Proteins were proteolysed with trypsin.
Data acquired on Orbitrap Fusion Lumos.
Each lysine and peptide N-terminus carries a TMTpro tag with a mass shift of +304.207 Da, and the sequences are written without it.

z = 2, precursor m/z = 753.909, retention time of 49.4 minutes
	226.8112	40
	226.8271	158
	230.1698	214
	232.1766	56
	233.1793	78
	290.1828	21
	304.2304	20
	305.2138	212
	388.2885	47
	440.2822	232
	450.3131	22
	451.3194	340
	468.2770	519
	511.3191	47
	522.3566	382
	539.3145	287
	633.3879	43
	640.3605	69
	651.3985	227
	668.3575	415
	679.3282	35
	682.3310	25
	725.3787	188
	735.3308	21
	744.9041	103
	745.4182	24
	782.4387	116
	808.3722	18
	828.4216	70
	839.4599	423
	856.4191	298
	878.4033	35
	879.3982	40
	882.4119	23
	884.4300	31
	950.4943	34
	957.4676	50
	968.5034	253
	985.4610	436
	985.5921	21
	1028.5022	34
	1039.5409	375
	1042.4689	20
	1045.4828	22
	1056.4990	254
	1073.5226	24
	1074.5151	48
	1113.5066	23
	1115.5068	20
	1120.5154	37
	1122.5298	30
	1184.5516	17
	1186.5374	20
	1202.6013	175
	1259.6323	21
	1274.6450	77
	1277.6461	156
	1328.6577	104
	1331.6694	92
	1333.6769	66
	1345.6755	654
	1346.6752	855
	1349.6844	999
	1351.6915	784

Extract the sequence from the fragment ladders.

With m/z 753.909 and charge 2+, the precursor has a neutral mass of 1505.803 Da.

Beginning at water plus a proton (19.018), read the y ions from the C-terminus:
y1 451.3194: +432.3016 = K(+304.21)
y2 522.3566: +71.0372 = A
y3 651.3985: +129.0419 = E
y4 782.4387: +131.0402 = M
y5 839.4599: +57.0212 = G
y6 968.5034: +129.0435 = E
y7 1039.5409: +71.0375 = A
From the last y ion to the intact peptide (MH+): 467.27 = Y with the terminal +304.21

b ladder (N-terminus first), start = proton (1.007):
b1 468.2770: +467.2697 = Y with the terminal +304.21
b2 539.3145: +71.0375 = A
b3 668.3575: +129.0430 = E
b4 725.3787: +57.0212 = G
b5 856.4191: +131.0404 = M
b6 985.4610: +129.0419 = E
b7 1056.4990: +71.0380 = A
From: last b ion; to: whole peptide (MH+ - H2O); difference: 432.30 = K(+304.21)

Assigned peptide YAEGMEAK, theoretical mass 1505.805 Da.

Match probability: 99%
Fragment assignments: 451.3194 y1, 522.3566 y2, 651.3985 y3, 782.4387 y4, 839.4599 y5, 968.5034 y6, 1039.5409 y7, 468.2770 b1, 539.3145 b2, 668.3575 b3, 725.3787 b4, 856.4191 b5, 985.4610 b6, 1056.4990 b7, 633.3879 y3-H2O, 950.4943 y6-H2O, 440.2822 a1, 511.3191 a2, 640.3605 a3, 828.4216 a5, 957.4676 a6, 1028.5022 a7, 744.9041 prec-H2O++, 305.2138 whole tag